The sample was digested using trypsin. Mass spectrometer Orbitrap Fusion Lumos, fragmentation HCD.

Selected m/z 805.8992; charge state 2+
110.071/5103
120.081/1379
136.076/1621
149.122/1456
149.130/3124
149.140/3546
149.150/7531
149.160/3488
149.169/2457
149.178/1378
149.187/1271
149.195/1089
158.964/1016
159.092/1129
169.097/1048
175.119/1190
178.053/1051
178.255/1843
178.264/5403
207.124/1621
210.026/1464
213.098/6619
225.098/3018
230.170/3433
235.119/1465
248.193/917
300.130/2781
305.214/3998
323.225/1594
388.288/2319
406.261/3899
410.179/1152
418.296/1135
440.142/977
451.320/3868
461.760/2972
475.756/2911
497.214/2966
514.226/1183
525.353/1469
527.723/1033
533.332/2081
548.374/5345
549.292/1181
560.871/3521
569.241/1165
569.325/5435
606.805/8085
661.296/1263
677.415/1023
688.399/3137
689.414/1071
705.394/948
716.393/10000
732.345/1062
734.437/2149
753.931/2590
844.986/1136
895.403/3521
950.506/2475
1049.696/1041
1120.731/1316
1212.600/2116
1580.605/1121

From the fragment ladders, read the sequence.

The neutral mass is 1609.784 Da for the 2+ precursor at m/z 805.8992.

y ladder from the C-terminus, baseline water + proton = 19.018:
y2 213.098: +194.080 = possibly G + H
y3 300.130: +87.032 = S
y5 514.226: +214.096 = possibly D + V
y6 661.296: +147.070 = F
y8 895.403: +234.107 = possibly A + Y, or F + S, or H + P
Beyond the last y ion, up to the whole peptide (MH+): 715.39 = residues left unassigned

Reading from the N-terminal end, the b series starts at a proton (1.007):
b1 406.261: +405.254 = T with the terminal +304.21
b2 569.325: +163.064 = Y
b3 716.393: +147.068 = F
b5 950.506: +234.113 = possibly A + Y, or F + S, or H + P
b7 1212.600: +262.094 = possibly D + F, or M + M

Across the two ladders, b 1212.600 to the complement of y 514.226: 115.03 = D
Across the two ladders, b 1212.600 to the complement of y 300.130: 99.07 = V

Combined: [TMTpro]-TYF<234.113>FDVS<194.080>. These steps give only the mass of each gap.

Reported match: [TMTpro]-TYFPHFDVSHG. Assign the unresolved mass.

PH weighs 234.112, for the gap of 234.113.
HG weighs 194.080, for the gap of 194.080.
Its calculated mass is 1609.785 Da, and the precursor gives 1609.784.

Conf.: 99%
Interpreted peaks:
y(2): 213.098
y(3): 300.130
y(5): 514.226
y(6): 661.296
y(8): 895.403
b(1): 406.261
b(2): 569.325
b(3): 716.393
b(5): 950.506
b(5)++: 475.756
b(6)++: 549.292
b(7): 1212.600
b(7)++: 606.805
a(3): 688.399
PHFD internal: 497.214
imm H: 110.071
imm F: 120.081
imm Y: 136.076
cleaved tag: 305.214